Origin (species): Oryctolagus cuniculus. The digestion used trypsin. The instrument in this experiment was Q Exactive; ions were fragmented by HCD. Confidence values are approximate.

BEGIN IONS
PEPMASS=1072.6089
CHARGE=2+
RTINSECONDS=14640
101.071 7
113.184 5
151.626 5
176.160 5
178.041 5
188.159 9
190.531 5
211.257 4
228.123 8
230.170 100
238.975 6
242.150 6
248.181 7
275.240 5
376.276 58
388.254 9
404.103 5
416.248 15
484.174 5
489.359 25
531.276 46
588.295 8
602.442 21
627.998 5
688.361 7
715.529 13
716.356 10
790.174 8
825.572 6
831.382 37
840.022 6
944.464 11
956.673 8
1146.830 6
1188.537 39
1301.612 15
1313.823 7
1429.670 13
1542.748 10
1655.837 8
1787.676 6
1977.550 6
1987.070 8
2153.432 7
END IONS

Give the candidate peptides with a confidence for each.
(+229.16)-WDGQDLEDLQILIK(+229.16)
Probability: 99%
Competing matches: -

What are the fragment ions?
y1 at 376.276; y2 at 489.359; y3 at 602.442; y4 at 715.529; y6 at 956.673; y9 at 1313.823; b1 at 416.248; b2 at 531.276; b3 at 588.295; b4 at 716.356; b5 at 831.382; b6 at 944.464; b8 at 1188.537; b9 at 1301.612; b10 at 1429.670; b11 at 1542.748; b12 at 1655.837; a1 at 388.254; a4 at 688.361; LQ internal at 242.150; imm Q at 101.071; tag ion at 230.170

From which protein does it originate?
Aconitate hydratase, mitochondrial (ACO2, G1TUX2), residues 592 to 605.

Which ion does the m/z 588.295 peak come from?
You are looking at b3 at m/z 588.295, which corresponds to the first 3 residues (WDG), charge 1+.